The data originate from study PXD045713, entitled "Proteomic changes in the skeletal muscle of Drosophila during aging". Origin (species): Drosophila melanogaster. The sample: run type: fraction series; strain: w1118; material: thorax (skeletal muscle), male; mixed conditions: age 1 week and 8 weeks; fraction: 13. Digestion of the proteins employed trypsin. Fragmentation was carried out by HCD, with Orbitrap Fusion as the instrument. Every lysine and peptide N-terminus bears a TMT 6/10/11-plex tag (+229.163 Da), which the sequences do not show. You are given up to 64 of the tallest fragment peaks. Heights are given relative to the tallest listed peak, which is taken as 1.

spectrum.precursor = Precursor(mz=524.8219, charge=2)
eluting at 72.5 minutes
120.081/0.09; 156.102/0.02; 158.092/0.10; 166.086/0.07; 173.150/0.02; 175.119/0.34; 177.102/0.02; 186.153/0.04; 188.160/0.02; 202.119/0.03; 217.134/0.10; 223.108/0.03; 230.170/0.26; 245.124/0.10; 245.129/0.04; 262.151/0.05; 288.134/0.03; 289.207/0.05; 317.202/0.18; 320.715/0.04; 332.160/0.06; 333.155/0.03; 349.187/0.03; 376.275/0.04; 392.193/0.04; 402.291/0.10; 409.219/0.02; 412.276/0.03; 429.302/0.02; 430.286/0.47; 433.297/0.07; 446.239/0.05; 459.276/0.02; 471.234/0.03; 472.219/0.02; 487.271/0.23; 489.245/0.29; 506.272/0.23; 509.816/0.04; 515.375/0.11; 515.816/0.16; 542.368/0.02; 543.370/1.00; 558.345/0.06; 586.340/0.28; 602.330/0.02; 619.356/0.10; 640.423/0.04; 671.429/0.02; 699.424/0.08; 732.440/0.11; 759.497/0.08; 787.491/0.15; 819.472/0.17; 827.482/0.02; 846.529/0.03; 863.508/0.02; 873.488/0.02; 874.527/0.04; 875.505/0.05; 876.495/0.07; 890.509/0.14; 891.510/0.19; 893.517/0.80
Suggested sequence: SLLPFSR - very high, 99%
Mods: only the fixed ones
Chemical formula: C46[13C]4H82N11[15N]O12
Calculated mass: 1047.6280 Da
Precursor error: +1.2 ppm
Explained intensity: 61%
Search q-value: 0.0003
From protein: Fatty acyl-CoA reductase (anon-WO0140519.58, Q9VG86)
Position in protein: 396-402
Organism: Drosophila melanogaster
Neutral mass: 1047.629 Da
Stretches of unproven order: none
Fragment annotation: y(1)+ at 175.12, y(2)+ at 262.15, y(3)+ at 409.22, y(4)+ at 506.27, y(5)+ at 619.36, y(6)+ at 732.44, b(1)+ at 317.20, b(2)+ at 430.29, b(3)+ at 543.37, b(4)+ at 640.42, b(5)+ at 787.49, b(6)+ at 874.53, y(1)-NH3+ at 158.09, y(2)-NH3+ at 245.12, y(3)-NH3+ at 392.19, y(4)-NH3+ at 489.25, y(5)-NH3+ at 602.33, b(2)-H2O+ at 412.28, a(1)+ at 289.21, a(2)+ at 402.29, a(3)+ at 515.38, a(5)+ at 759.50, a(6)+ at 846.53, prec-H2O++ at 515.82, int. PF-CO at 217.13, int. PF at 245.13, int. PFS at 332.16, immonium F at 120.08, cleaved tag at 230.17